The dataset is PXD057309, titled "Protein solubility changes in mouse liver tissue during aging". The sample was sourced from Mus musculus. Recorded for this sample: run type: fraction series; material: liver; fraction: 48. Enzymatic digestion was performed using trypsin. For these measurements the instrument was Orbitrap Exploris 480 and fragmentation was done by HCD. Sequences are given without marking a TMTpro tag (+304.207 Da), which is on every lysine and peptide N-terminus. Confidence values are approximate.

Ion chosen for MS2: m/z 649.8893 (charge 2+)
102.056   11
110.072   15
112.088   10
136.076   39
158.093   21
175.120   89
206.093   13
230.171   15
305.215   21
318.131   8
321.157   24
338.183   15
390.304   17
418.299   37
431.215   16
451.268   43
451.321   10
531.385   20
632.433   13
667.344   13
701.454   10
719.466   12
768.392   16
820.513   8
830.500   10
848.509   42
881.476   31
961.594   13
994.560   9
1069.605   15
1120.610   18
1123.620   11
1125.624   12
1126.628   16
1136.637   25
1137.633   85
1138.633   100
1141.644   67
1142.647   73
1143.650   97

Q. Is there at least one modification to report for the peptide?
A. No, nothing to report.

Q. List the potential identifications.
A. IITSELYR
Chance of being right: 0.99

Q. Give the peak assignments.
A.
y1: 175.120
y2: 338.183
y3: 451.268
y5: 667.344
y6: 768.392
y7: 881.476
b1: 418.299
b2: 531.385
b3: 632.433
b4: 719.466
b5: 848.509
b6: 961.594
y1-NH3: 158.093
y2-NH3: 321.157
b4-H2O: 701.454
b5-H2O: 830.500
a1: 390.304
a5: 820.513
int TSE: 318.131
int ITSE: 431.215
immonium E: 102.056
immonium R-NH3: 112.088
immonium Y: 136.076
tag ion: 305.215